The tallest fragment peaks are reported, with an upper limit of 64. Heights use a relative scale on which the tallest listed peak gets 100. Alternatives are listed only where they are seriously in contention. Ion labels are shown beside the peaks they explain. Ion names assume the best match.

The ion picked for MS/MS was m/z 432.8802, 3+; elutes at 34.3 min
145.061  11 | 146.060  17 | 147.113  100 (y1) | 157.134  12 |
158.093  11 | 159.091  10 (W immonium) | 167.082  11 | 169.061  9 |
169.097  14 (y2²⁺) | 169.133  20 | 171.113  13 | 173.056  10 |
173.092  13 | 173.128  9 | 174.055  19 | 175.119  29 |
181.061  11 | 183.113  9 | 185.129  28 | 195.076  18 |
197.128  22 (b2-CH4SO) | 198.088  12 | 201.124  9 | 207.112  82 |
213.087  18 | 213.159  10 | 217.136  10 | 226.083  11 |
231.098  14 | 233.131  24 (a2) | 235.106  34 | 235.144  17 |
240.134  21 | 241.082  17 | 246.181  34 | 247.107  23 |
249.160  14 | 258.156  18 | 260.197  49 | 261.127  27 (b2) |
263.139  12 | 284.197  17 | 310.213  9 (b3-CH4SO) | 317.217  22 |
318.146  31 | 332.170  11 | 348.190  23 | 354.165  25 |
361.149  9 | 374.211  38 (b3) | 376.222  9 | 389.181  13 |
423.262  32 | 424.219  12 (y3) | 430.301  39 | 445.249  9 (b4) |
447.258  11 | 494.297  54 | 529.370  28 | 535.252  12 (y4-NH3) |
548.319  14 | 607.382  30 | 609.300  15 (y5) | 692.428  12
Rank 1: M[+15.9949]LLADQGQSW[+3.9949]K
Confidence in the match: 0.85
Lower-ranked matches: other (confidence 0.15)
Modifications: oxidation on M1 and oxidation to kynurenine on W10
Formula: C55H89N15O19S
Mass error: +0.6 ppm
Share of listed intensity explained: 22%
Cleavages seen: 7 of 10
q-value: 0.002
Protein's organism: Homo sapiens
Measured neutral mass: 1295.619 Da
Order taken from the database: M1-L2, D5-Q6, G7-Q8

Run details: The sample is from Homo sapiens. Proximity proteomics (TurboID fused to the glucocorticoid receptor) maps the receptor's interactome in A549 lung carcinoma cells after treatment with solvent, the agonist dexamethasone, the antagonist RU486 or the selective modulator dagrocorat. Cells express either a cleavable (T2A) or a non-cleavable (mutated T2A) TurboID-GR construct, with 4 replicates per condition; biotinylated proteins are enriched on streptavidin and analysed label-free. Recorded for this sample: strain: A549; material: cells; extract: streptavidin pull-down of biotinylated proteins. Protein digestion was performed with trypsin. The spectra come from Q Exactive HF, and fragmentation was by HCD.